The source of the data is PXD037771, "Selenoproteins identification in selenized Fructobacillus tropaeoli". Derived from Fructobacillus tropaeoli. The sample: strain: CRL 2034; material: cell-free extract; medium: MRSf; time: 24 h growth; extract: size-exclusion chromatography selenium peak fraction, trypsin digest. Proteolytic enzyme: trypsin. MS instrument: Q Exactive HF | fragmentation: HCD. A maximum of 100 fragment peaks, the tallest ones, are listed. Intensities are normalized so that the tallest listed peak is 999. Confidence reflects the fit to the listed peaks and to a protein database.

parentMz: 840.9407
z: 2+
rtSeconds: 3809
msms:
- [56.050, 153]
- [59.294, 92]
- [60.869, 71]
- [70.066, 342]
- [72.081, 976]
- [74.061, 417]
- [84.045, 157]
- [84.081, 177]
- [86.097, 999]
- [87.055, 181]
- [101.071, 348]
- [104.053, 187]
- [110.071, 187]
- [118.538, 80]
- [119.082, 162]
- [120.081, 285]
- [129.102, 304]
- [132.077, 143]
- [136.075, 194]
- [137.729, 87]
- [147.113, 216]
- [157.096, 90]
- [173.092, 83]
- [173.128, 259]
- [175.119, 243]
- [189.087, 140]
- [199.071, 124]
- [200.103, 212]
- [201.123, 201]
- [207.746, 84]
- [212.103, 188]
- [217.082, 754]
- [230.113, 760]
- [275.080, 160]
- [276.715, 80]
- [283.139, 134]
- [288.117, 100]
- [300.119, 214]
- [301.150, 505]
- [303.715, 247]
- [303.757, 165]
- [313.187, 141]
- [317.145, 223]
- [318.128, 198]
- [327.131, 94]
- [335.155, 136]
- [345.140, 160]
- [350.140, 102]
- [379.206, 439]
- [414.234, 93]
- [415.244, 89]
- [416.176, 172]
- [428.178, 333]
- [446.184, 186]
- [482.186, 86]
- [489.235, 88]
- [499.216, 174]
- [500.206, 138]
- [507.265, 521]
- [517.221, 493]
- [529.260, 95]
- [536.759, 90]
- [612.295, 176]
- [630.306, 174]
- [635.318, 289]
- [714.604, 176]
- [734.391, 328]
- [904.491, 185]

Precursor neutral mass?
That works out to 1679.867 Da: (m/z − 1.00728) × 2.

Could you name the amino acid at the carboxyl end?
Arginine (R)

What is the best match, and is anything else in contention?
TDTQALFGIVQGAGFR (0.99)

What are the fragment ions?
72.081 -> V immonium, 74.061 -> a1, 84.045 -> Q-NH3 immonium, 86.097 -> L/I immonium, 101.071 -> Q immonium, 120.081 -> F immonium, 175.119 -> y1, 189.087 -> a2, 199.071 -> b2-H2O, 200.103 -> QA internal, 212.103 -> TQ-H2O internal, 217.082 -> b2, 230.113 -> TQ internal, 283.139 -> TQA-H2O internal, 300.119 -> b3-H2O, 301.150 -> TQA internal, 313.187 -> QAL internal, 318.128 -> b3, 345.140 -> DTQ internal, 379.206 -> y3, 414.234 -> TQAL internal, 416.176 -> DTQA internal, 428.178 -> b4-H2O, 446.184 -> b4, 499.216 -> b5-H2O, 507.265 -> y5, 517.221 -> b5, 612.295 -> b6-H2O, 630.306 -> b6, 635.318 -> y6, 734.391 -> y7, 904.491 -> y9

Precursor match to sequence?
The theoretical m/z is 840.9388, which gives an error of +2.2 ppm.

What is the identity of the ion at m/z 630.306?
m/z 630.306 corresponds to b6, i.e. the first 6 residues (TDTQAL), charge 1+.

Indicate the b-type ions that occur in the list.
b2, b3, b4, b5 and b6.